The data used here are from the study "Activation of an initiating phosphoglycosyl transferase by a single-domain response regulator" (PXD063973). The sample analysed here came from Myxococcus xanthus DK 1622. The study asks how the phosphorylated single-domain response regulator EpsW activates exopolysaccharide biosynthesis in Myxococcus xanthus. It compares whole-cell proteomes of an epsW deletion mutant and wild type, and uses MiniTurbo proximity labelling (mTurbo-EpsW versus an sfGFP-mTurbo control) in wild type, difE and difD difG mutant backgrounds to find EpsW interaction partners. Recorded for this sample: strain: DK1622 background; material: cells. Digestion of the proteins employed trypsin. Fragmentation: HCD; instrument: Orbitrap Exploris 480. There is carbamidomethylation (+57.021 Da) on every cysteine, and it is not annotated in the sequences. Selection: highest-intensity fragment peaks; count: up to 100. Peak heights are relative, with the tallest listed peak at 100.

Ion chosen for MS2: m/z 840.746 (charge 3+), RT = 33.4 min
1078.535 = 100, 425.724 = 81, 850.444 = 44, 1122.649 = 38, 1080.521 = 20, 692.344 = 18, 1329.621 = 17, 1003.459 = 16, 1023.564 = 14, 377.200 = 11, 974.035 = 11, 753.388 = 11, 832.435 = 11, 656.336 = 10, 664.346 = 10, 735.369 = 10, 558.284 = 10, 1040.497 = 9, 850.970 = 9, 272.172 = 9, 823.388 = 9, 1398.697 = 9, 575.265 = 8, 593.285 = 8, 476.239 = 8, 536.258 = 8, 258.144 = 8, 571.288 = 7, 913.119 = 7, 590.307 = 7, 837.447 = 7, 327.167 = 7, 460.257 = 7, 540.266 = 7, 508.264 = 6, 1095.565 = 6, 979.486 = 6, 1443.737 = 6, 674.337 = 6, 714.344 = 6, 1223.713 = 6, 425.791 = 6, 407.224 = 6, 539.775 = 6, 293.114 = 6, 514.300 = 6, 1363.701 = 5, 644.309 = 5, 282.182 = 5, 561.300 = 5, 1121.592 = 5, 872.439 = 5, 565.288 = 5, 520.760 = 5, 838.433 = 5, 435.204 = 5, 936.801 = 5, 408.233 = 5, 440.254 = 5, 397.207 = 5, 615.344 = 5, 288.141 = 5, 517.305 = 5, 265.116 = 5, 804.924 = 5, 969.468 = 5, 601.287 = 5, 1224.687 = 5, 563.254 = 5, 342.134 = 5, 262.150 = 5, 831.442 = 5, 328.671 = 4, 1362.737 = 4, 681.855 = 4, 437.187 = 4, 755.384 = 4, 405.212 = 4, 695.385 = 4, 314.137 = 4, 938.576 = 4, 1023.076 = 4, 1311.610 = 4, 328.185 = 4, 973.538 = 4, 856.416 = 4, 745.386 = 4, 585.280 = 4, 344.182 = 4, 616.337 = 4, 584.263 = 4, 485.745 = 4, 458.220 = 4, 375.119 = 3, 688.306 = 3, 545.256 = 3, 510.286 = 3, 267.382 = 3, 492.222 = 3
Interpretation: SAMPALDLGM(+15.99)PSAAIPMPPPSAEPR, 0.90
Modifications: oxidation on M10
Monoisotopic mass: 2519.2222 Da
Explained intensity: 41%
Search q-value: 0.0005
Protein: Serine-threonine protein kinase (MXAN_1088, Q1DDC5)
Neutral mass: 2519.216 Da
Peaks accounted for: [(272.172, "y2"), (282.182, "internal PAL"), (327.167, "internal PSAA"), (328.671, "y6(2+)"), (377.200, "y7(2+)"), (397.207, "internal PALD"), (425.724, "y8(2+)"), (440.254, "internal PSAAI"), (539.775, "y10(2+)"), (571.288, "b6"), (656.336, "y6"), (753.388, "y7"), (832.435, "y8-H2O"), (850.444, "y8"), (856.416, "b9"), (1003.459, "b10"), (1078.535, "y10"), (1311.610, "b14-H2O"), (1329.621, "b14")]